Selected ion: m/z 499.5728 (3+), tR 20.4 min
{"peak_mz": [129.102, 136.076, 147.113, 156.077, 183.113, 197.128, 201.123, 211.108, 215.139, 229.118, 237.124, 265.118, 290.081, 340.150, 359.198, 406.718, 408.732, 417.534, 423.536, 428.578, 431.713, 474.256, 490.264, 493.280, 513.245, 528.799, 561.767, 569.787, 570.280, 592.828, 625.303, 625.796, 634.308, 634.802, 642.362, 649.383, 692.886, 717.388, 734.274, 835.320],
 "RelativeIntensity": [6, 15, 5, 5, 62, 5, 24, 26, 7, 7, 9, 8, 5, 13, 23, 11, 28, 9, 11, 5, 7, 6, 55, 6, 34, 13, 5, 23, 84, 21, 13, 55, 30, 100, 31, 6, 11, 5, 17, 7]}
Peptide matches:
1. EVEC(+57.02)YVSRPTEK - 99%
Chemical formula: C63H101N17O23S | Residues whose order the peaks leave open: E1-V2, S7-R8, P9-E11
Peaks accounted for: 634.802 is y10^2 | 570.280 is y9^2 | 490.264 is y8^2 | 625.796 is y10-18^2 | 408.732 is y7^2 | 211.108 is b2-18 | 201.123 is a2 | 359.198 is y6^2 | 136.076 is immonium Y | 340.150 is b3-18 | 423.536 is y10^3 | 229.118 is b2 | 129.102 is y1-18 | 474.256 is y4 | 147.113 is y1 | 717.388 is y6 | 561.767 is y9-17^2 | 290.081 is int(EC(+57.02))

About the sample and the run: Experimental condition: run type: standard. Precursors were fragmented using HCD. Source: synthetic peptides.